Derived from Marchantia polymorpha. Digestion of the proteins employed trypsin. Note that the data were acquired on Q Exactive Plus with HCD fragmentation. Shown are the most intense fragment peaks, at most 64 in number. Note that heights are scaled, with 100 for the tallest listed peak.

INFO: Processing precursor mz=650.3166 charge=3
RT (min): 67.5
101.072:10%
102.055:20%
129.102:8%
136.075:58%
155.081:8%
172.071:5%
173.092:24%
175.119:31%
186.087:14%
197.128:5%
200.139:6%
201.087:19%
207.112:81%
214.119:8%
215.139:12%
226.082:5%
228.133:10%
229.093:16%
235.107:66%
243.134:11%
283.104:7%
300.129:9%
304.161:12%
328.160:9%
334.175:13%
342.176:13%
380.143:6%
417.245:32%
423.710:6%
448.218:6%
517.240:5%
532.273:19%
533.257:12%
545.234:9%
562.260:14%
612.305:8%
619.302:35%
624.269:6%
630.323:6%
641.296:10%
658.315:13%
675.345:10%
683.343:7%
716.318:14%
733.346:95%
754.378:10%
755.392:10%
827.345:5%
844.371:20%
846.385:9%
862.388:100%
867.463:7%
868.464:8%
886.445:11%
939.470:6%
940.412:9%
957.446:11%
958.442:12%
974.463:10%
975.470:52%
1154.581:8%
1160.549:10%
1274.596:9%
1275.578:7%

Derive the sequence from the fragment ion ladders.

With a charge of 3+, the precursor at m/z 650.3166 amounts to 1947.928 Da as a neutral molecule.

Beginning at water plus a proton (19.018), read the y ions from the C-terminus:
y1 175.119: +156.101 = R
y2 304.161: +129.042 = E
y3 417.245: +113.084 = L/I
y4 532.273: +115.028 = D
y5 619.302: +87.029 = S
y6 733.346: +114.044 = N
y7 862.388: +129.042 = E
y8 975.470: +113.082 = L/I
y10 1160.549: +185.079 = perhaps A + N, or G + Q (order unknown)
y11 1274.596: +114.047 = N
Interval from the last y ion to the full peptide (MH+): 674.34 = a stretch that the mass alone does not identify

b series read N-terminus first; origin at a proton (1.007):
b2 235.107: +234.100 = perhaps A + Y, or F + S, or H + P (order unknown)
b3 334.175: +99.068 = V
b4 448.218: +114.043 = N
b5 562.260: +114.042 = N
b6 675.345: +113.085 = L/I
b ion 974.463: +299.118 = a stretch that the mass alone does not identify

The steps fix (234.100 Da)VNNLN(185.079 Da)LENSDLER, where a mass stands for residues that they leave open. L = Leu or Ile.

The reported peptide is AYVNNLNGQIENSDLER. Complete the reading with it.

AY accounts for the 234.100 gap (calc. 234.100).
GQ accounts for the 185.079 gap (calc. 185.080).
The whole peptide comes to 1947.929 Da, against 1947.928 measured.

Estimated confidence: 0.99
Labelled peaks:
101.072: immonium Q
102.055: immonium E
136.075: immonium Y
172.071: int(NG)
175.119: y1
186.087: int(GQ)
200.139: int(NL-28)
207.112: a2
214.119: int(VN)
215.139: int(IE-28)
228.133: int(NL)
229.093: int(NN)
235.107: b2
243.134: int(IE)
300.129: int(NGQ)
304.161: y2
328.160: int(VNN)
334.175: b3
342.176: int(NNL)
417.245: y3
448.218: b4
532.273: y4
545.234: b5-17
562.260: b5
619.302: y5
658.315: b6-17
675.345: b6
716.318: y6-17
733.346: y6
844.371: y7-18
862.388: y7
957.446: b9-17
958.442: y8-17
974.463: b9
975.470: y8
1160.549: y10
1274.596: y11